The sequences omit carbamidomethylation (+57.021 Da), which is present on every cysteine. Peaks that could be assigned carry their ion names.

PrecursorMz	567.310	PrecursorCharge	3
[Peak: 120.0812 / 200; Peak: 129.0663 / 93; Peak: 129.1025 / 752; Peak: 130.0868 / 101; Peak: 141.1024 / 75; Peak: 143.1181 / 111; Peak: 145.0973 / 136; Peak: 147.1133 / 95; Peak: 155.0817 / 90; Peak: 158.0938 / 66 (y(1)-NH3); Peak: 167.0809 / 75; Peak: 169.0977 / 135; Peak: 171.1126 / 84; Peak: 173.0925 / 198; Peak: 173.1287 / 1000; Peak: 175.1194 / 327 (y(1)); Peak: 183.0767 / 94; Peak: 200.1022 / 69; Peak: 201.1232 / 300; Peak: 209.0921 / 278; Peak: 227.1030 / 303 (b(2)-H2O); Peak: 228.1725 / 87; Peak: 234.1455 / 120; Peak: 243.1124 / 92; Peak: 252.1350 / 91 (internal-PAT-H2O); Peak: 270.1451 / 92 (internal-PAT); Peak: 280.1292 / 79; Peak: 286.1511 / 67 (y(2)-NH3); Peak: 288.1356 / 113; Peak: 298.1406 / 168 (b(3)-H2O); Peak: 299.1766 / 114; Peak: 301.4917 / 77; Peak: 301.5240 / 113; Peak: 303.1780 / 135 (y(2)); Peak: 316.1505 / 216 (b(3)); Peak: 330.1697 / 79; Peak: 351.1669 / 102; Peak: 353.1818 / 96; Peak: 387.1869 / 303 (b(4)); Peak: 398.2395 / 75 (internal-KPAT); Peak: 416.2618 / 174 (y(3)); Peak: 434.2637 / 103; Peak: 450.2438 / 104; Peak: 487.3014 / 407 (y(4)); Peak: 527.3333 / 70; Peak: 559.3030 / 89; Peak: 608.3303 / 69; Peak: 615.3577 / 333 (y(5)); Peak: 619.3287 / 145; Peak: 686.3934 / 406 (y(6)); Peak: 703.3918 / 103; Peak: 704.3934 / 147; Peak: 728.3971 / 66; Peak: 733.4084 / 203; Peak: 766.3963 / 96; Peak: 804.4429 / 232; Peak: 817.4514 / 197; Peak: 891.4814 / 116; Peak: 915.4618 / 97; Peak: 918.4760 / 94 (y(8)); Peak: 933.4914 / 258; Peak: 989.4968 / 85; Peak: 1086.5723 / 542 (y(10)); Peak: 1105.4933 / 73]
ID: (ac)-TTAAVKPATMAQALQR
Assignment confidence: 99%
Mods: acetylation on the N-terminus
Share of listed intensity explained: 34%
Bonds covered: 10 of 15
Source protein: 3-methyl-2-oxobutanoate dehydrogenase (2-methylpropanoyl-transferring) (OGH68_18885, A0ABY6I8L4)
Position in protein: 2-17
Protein's organism: Streptomyces peucetius
Residues the ladder does not order: T1-A3, V5-K6, P7-A8, T9-M10

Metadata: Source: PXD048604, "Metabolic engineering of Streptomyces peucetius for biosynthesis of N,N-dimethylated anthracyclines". Sample: Streptomyces peucetius subsp. caesius. The peptides result from digestion with trypsin. Spectra were recorded on Q Exactive HF using HCD fragmentation.